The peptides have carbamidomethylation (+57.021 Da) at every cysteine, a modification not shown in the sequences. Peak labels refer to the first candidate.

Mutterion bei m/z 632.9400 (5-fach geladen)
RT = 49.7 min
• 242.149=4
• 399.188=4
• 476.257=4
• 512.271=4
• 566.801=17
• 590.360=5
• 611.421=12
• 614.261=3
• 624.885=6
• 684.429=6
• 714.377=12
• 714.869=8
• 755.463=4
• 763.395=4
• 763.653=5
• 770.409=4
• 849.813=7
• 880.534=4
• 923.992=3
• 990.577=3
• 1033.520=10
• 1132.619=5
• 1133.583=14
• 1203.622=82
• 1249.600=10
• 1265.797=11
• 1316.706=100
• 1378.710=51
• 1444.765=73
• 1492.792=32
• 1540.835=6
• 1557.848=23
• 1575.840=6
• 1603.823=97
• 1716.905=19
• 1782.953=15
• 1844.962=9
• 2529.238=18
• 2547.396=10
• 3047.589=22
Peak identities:
1033.52: y9
566.80: y10^2+ +V
1203.62: y11 +A
1316.71: y12 +L
1444.77: y13 +Q
1557.85: y14 +I
1782.95: y16 +PQ
2547.40: y23
849.81: y23^3+
3047.59: y27
614.26: b5
1378.71: b12
1603.82: b14 +PQ
1716.91: b15 +I
1844.96: b16 +Q
714.38: y13-NH3^2+
1540.84: y14-NH3
242.15: internal QI
Suggested sequence: ISEM[Oxidation]HPALRLVDPQIQLAVTRMENAVGR
Reliability: probable, 90%
Competing matches: none found
Modified residues: oxidation on M4
Monoisotopic mass: 3159.6645 Da
Mass error: -0.3 ppm
Share of listed intensity explained: 77%
Cleavages seen: 9 of 27
Precursor neutral mass: 3159.664 Da

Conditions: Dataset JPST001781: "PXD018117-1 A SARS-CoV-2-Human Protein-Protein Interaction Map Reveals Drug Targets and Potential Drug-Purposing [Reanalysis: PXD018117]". Enzymatic digestion was performed using trypsin. Note that the instrument was Q Exactive Plus.